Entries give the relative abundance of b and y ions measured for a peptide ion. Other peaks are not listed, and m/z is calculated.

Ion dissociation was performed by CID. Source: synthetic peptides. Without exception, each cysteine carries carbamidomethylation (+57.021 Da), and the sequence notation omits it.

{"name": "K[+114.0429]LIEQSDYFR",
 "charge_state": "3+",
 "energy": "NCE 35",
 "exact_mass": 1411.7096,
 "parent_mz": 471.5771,
 "mz": [175.1190, 235.1603, 299.6816, 300.6425, 322.1874, 344.1585, 356.2292, 363.7109, 407.2269, 408.1878, 464.7404, 469.3133, 485.2507, 529.2511, 546.2720, 585.7931, 598.3559, 600.2776, 619.8062, 687.3097, 726.4145, 813.4465, 815.3682, 928.4734],
 "rel_int": [0.09, 0.04, 0.14, 0.14, 0.42, 0.41, 0.44, 0.98, 0.85, 0.35, 0.43, 0.05, 1.00, 0.19, 0.26, 0.01, 0.44, 0.97, 0.06, 0.89, 0.26, 0.04, 0.05, 0.03],
 "assignment": ["y1", "b3^2", "b4^2", "y4^2", "y2", "y5^2", "b2", "b5^2", "b6^2", "y6^2", "b7^2", "b3", "y3", "y8^2", "b8^2", "y9^2", "b4", "y4", "b9^2", "y5", "b5", "b6", "y6", "b7"]}

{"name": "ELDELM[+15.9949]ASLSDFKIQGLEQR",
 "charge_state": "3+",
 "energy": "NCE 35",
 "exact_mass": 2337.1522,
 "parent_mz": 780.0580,
 "mz": [243.1339, 303.1775, 358.1609, 365.6957, 422.2378, 432.2201, 486.2853, 487.2035, 545.3042, 559.8195, 600.2875, 602.3256, 617.3329, 660.8489, 717.3910, 730.3842, 747.3229, 748.3529, 760.9070, 796.4255, 804.8949, 818.3600, 843.4683, 868.9242, 869.9432, 905.3921, 926.4853, 991.0066, 1018.4761, 1048.5200, 1105.5082, 1118.6317, 1220.5352, 1367.6035],
 "rel_int": [0.01, 0.03, 0.06, 0.02, 0.02, 0.05, 0.13, 0.04, 0.03, 0.16, 0.02, 0.23, 0.09, 0.24, 0.33, 0.30, 0.06, 0.05, 0.67, 0.98, 0.01, 0.03, 0.09, 0.08, 1.00, 0.02, 0.51, 0.13, 0.02, 0.49, 0.02, 0.02, 0.01, 0.01],
 "assignment": ["b2", "y2", "b3", "y6^2", "y7^2", "y3", "y8^2", "b4", "y4", "y9^2", "b5", "y5", "y10^2", "y11^2", "y12^2", "y6", "b6", "b13^2", "y13^2", "y14^2", "b14^2", "b7", "y7", "b15^2", "y15^2", "b8", "y16^2", "y17^2", "b9", "y18^2", "b10", "y9", "b11", "b12"]}

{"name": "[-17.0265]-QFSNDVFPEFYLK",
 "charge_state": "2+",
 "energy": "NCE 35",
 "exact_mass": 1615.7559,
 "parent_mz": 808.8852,
 "mz": [260.1969, 423.2602, 460.1827, 570.3286, 575.2096, 579.2975, 636.3190, 674.2780, 679.8350, 699.3712, 753.3692, 796.4240, 821.3464, 943.4924, 1042.5608, 1047.4418, 1157.5878, 1194.5103, 1357.5735, 1358.6627, 1470.6576],
 "rel_int": [0.01, 0.05, 0.01, 0.04, 0.58, 0.01, 0.02, 0.76, 0.05, 0.02, 0.02, 0.86, 0.16, 1.00, 0.07, 0.01, 0.02, 0.05, 0.03, 0.02, 0.05],
 "assignment": ["y2", "y3", "b4", "y4", "b5", "y9^2", "y10^2", "b6", "y11^2", "y5", "y12^2", "y6", "b7", "y7", "y8", "b9", "y9", "b10", "b11", "y11", "b12"]}

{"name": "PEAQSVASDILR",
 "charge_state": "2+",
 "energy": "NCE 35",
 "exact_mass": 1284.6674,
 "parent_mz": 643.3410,
 "mz": [227.1026, 288.2030, 298.1397, 337.6952, 387.2294, 401.2871, 426.1983, 494.7747, 513.2303, 516.3140, 530.2933, 594.8146, 603.3461, 612.2988, 674.3832, 683.3359, 770.3679, 773.4516, 860.4836, 885.3948, 988.5422, 998.4789, 1059.5793, 1111.5630, 1188.6219],
 "rel_int": [0.20, 0.04, 0.23, 0.03, 0.02, 0.17, 0.28, 0.08, 0.10, 0.11, 0.05, 0.19, 0.34, 0.18, 1.00, 0.05, 0.01, 0.41, 0.78, 0.12, 0.26, 0.03, 0.71, 0.04, 0.07],
 "assignment": ["b2", "y2", "b3", "y6^2", "y7^2", "y3", "b4", "y9^2", "b5", "y4", "y10^2", "y11^2", "y5", "b6", "y6", "b7", "b8", "y7", "y8", "b9", "y9", "b10", "y10", "b11", "y11"]}

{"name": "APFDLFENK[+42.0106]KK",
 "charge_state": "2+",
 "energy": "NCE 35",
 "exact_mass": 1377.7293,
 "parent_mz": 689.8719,
 "mz": [275.2078, 316.1656, 418.2372, 431.1925, 445.3133, 474.7793, 532.2928, 544.2766, 552.7717, 559.3562, 605.8270, 616.8192, 654.3533, 820.3876, 835.4672, 934.4305, 948.5513, 1063.5782, 1104.5360, 1210.6466, 1232.6310, 1307.6995],
 "rel_int": [0.04, 0.05, 0.02, 0.30, 0.11, 0.11, 0.16, 0.15, 0.01, 0.34, 0.44, 0.01, 1.00, 0.12, 0.89, 0.03, 0.55, 0.40, 0.10, 0.31, 0.14, 0.01],
 "assignment": ["y2", "b3", "y6^2", "b4", "y3", "y7^2", "y8^2", "b5", "b9^2", "y4", "y9^2", "b10^2", "y10^2", "b7", "y6", "b8", "y7", "y8", "b9", "y9", "b10", "y10"]}

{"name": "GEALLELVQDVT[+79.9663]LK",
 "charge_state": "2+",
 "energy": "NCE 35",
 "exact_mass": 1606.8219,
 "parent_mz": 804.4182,
 "mz": [258.1085, 260.1969, 371.1925, 441.2109, 484.2766, 498.2623, 540.2793, 613.3192, 619.3256, 655.3062, 675.8676, 711.3862, 726.4033, 775.9075, 783.3648, 825.4716, 882.4332, 953.5302, 995.5173, 1068.5571, 1124.5599, 1167.6256, 1237.6439, 1348.6396, 1461.7236],
 "rel_int": [0.02, 0.04, 0.05, 0.22, 0.09, 0.02, 0.04, 0.14, 0.06, 0.39, 0.06, 0.13, 0.48, 1.00, 0.24, 0.17, 0.25, 0.08, 0.19, 0.04, 0.18, 0.28, 0.07, 0.03, 0.06],
 "assignment": ["b3", "y2", "b4", "y3", "b5", "y8^2", "y4", "b6", "y10^2", "y5", "y11^2", "y12^2", "b7", "y13^2", "y6", "b8", "y7", "b9", "y8", "b10", "y9", "b11", "y10", "b12", "b13"]}

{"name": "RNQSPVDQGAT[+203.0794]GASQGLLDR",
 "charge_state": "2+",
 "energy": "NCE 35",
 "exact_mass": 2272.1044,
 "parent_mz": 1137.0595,
 "mz": [486.2419, 573.3355, 682.3631, 701.3940, 788.4261, 797.3900, 859.4632, 916.4847, 925.4486, 982.4701, 1053.5072, 1220.6117, 1348.6703, 1476.7289, 1591.7559, 1787.8770],
 "rel_int": [0.01, 0.02, 0.03, 0.01, 0.02, 1.00, 0.01, 0.02, 0.02, 0.02, 0.02, 0.01, 0.03, 0.67, 0.01, 0.01],
 "assignment": ["b4", "y5", "b6", "y6", "y7", "b7", "y8", "y9", "b8", "b9", "b10", "y10", "y12", "y13", "y14", "y16"]}

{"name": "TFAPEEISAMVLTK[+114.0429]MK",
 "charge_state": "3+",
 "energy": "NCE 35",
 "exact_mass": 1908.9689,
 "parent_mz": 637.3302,
 "mz": [249.1234, 278.1533, 320.1605, 520.2912, 561.8041, 618.3461, 621.3389, 734.4229, 788.3825, 795.9151, 831.4337, 833.4913, 882.4390, 904.9679, 946.4517, 964.5318, 1077.4921],
 "rel_int": [0.11, 0.02, 0.07, 0.04, 0.02, 0.04, 0.08, 0.05, 0.02, 0.26, 1.00, 0.05, 0.01, 0.02, 0.02, 0.01, 0.02],
 "assignment": ["b2", "y2", "b3", "y3", "y9^2", "y10^2", "y4", "y5", "b7", "y13^2", "y14^2", "y6", "b15^2", "y15^2", "b9", "y7", "b10"]}

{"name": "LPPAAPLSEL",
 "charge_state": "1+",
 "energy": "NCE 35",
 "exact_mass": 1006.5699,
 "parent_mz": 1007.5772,
 "mz": [348.1765, 379.2340, 450.2711, 547.3239, 558.3134, 629.3505, 660.4079, 747.4399, 797.4404, 876.4825, 894.4931],
 "rel_int": [0.03, 0.02, 0.33, 0.09, 1.00, 0.25, 0.21, 0.15, 0.38, 0.62, 0.53],
 "assignment": ["y3", "b4", "b5", "b6", "y5", "y6", "b7", "b8", "y8", "b9", "y9"]}

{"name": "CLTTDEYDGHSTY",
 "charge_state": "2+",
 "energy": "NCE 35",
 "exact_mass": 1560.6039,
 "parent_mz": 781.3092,
 "mz": [274.1220, 283.1288, 340.1377, 370.1609, 375.1697, 476.2173, 486.1907, 507.2198, 543.7042, 564.2413, 591.2443, 594.2280, 596.7324, 640.2484, 644.7518, 679.2682, 690.7723, 701.2939, 720.2869, 842.3315, 883.3502, 971.3741, 998.3771, 1055.3986, 1086.4010, 1187.4487, 1192.4575, 1279.4895, 1288.4965, 1380.5372],
 "rel_int": [0.26, 0.04, 0.01, 0.04, 0.25, 0.05, 0.02, 0.04, 0.02, 0.19, 0.22, 0.03, 0.05, 0.08, 0.05, 0.30, 0.59, 0.06, 0.17, 0.47, 0.10, 0.39, 0.22, 0.03, 0.49, 0.63, 0.11, 0.08, 1.00, 0.05],
 "assignment": ["b2", "y2", "y6^2", "y3", "b3", "b4", "y8^2", "y4", "y9^2", "y5", "b5", "y10^2", "b10^2", "b11^2", "y11^2", "y6", "b12^2", "y12^2", "b6", "y7", "b7", "y8", "b8", "b9", "y9", "y10", "b10", "b11", "y11", "b12"]}

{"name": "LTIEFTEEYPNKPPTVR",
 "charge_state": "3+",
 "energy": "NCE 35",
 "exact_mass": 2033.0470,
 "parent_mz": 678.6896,
 "mz": [215.1390, 454.7693, 457.2657, 536.3009, 569.3406, 600.8222, 604.3341, 665.3435, 715.8674, 781.8905, 789.4016, 853.9229, 910.4649, 960.9887, 963.4670],
 "rel_int": [0.05, 0.08, 0.05, 0.10, 0.06, 0.09, 0.02, 0.06, 0.27, 0.01, 0.57, 0.59, 1.00, 0.14, 0.02],
 "assignment": ["b2", "y8^2", "b4", "y9^2", "y5", "y10^2", "b5", "y11^2", "y12^2", "b13^2", "y13^2", "y14^2", "y15^2", "y16^2", "b8"]}

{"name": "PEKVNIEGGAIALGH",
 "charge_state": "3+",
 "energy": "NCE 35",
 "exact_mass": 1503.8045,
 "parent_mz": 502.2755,
 "mz": [156.0768, 199.1133, 213.0982, 227.1026, 255.6554, 284.6581, 326.1823, 341.2001, 348.1954, 355.1976, 397.2194, 405.7214, 412.7167, 434.2322, 454.2660, 462.7429, 469.2587, 510.3035, 526.2802, 554.8035, 568.3090, 575.8144, 581.3406, 590.3220, 638.3621, 639.8619, 646.8641, 675.3748, 681.3930, 695.3835, 704.3832, 810.4356, 824.4261, 867.4570, 924.4785, 995.5156],
 "rel_int": [0.09, 0.04, 0.13, 0.06, 0.07, 0.01, 0.14, 0.10, 0.02, 0.08, 0.78, 0.37, 0.04, 0.47, 0.25, 0.10, 0.10, 0.22, 0.01, 0.11, 0.09, 0.04, 0.15, 0.07, 0.24, 0.20, 0.07, 0.16, 0.16, 1.00, 0.18, 0.07, 0.14, 0.03, 0.03, 0.08],
 "assignment": ["y1", "y4^2", "y2", "b2", "y5^2", "b5^2", "y3", "b6^2", "y8^2", "b3", "y4", "b7^2", "y9^2", "b8^2", "b4", "b9^2", "y10^2", "y5", "y11^2", "b11^2", "b5", "y12^2", "y6", "b12^2", "y7", "y13^2", "b13^2", "b14^2", "b6", "y8", "y14^2", "b7", "y9", "b8", "b9", "b10"]}

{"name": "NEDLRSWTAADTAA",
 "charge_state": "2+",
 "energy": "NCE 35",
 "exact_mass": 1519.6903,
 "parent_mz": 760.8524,
 "mz": [244.0928, 262.1397, 359.1198, 377.1667, 448.2038, 472.2038, 501.7356, 519.2409, 537.2542, 572.7727, 581.7962, 620.2886, 628.3049, 630.2862, 639.3097, 680.8101, 703.8309, 715.3369, 716.3286, 806.3679, 893.4000, 901.4163, 1002.4639, 1049.5011, 1073.5011, 1144.5382, 1162.5851, 1259.5651, 1277.6121],
 "rel_int": [0.05, 0.02, 0.10, 0.06, 0.06, 0.02, 0.02, 0.05, 0.04, 0.07, 0.02, 0.07, 0.12, 0.16, 0.05, 0.81, 0.06, 0.09, 1.00, 0.06, 0.05, 0.23, 0.20, 0.06, 0.30, 0.31, 0.04, 0.16, 0.05],
 "assignment": ["b2", "y3", "b3", "y4", "y5", "b4", "b8^2", "y6", "b9^2", "b10^2", "y11^2", "y7", "b5", "b11^2", "y12^2", "b12^2", "y13^2", "b6", "b13^2", "y8", "y9", "b7", "b8", "y10", "b9", "b10", "y11", "b11", "y12"]}